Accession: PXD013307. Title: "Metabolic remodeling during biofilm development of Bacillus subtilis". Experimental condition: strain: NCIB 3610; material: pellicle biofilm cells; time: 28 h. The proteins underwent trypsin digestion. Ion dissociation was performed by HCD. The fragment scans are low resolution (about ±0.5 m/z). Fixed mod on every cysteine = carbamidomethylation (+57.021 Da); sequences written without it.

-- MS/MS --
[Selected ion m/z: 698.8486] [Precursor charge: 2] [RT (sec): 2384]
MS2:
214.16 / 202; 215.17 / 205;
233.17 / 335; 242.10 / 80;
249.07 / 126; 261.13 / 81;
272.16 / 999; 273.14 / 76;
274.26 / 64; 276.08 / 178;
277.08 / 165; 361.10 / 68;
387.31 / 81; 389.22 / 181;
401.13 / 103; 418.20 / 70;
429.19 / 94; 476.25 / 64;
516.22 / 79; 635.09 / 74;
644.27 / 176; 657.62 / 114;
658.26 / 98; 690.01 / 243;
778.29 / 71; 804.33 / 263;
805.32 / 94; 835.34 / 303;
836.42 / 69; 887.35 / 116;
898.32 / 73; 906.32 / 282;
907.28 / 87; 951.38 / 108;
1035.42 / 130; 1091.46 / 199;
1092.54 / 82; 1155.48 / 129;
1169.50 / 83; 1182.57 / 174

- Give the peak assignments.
  y3 418.20
y6++ 361.10
y7 778.29
y8 835.34
y9 906.32
y10 1035.42
y11 1182.57
b2 215.17
y2-H2O 272.16
y3-NH3 401.13
b7-H2O 658.26
precursor-H2O++ 690.01
y8 isotope 836.42
y9 isotope 907.28

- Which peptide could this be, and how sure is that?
  #1 TIFEAGGGFVQDR (99%)

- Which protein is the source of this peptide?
  Deoxyadenosine/deoxycytidine kinase (dck, P37529), residues 76 to 88.

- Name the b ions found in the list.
  b2.

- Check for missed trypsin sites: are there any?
  No missed cleavages.